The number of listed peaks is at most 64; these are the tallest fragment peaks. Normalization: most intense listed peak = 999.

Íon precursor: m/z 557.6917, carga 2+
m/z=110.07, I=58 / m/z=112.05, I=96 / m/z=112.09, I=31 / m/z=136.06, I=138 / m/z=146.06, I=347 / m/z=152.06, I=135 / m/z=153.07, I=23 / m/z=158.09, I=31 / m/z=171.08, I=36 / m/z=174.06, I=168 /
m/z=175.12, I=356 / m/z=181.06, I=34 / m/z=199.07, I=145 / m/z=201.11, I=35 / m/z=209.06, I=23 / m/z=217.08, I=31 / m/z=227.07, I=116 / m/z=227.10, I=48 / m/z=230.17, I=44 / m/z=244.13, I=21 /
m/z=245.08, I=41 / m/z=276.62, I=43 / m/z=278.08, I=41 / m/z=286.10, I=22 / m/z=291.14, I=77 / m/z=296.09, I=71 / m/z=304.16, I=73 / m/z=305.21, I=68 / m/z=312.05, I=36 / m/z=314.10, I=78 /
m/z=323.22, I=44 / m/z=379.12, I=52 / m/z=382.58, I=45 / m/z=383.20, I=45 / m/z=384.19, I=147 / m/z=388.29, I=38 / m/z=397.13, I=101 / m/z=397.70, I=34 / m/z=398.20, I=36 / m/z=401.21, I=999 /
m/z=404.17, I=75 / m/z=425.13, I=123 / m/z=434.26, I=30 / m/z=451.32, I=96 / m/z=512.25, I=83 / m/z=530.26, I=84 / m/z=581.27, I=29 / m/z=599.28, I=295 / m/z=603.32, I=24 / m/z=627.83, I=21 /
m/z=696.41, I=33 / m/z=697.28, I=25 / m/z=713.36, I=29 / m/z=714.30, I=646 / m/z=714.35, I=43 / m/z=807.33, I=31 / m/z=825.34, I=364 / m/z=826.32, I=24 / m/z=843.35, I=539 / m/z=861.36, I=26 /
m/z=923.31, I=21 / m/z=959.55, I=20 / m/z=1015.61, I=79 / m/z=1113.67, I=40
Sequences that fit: {"[+42.0106]-MEDS[+79.9663]EPER": 0.99}
Elemental formula: C40H64N11O22PS | Precursor mass error: +0.2 ppm | Bonds covered: 5 of 7 | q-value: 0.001 | Organism: Mus musculus | Observed mass: 1113.369 Da | Residues the ladder does not order: E2-S4
What each peak is: imm. R-NH3 at 112.09, a1 at 146.06, y1-NH3 at 158.09, b1 at 174.06, y1 at 175.12, int. ED-CO at 217.08, int. ED-H2O at 227.07, int. EP at 227.10, int. ED at 245.08, y2 at 304.16, y3-H2O at 383.20, y3-NH3 at 384.19, y3 at 401.21, y4-H2O at 512.25, y4 at 530.26, y5-H3PO4 at 599.28, y6-H3PO4 at 714.30, y7-H3PO4 at 843.35, y7-H2O at 923.31

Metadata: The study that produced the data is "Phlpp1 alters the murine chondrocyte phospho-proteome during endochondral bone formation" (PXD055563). Origin (species): Mus musculus. Sample details: material: chondrocytes; extract: phosphopeptide enriched (Fe-NTA); fraction: 01. The peptides result from digestion with trypsin. MS instrument: Orbitrap Fusion Lumos.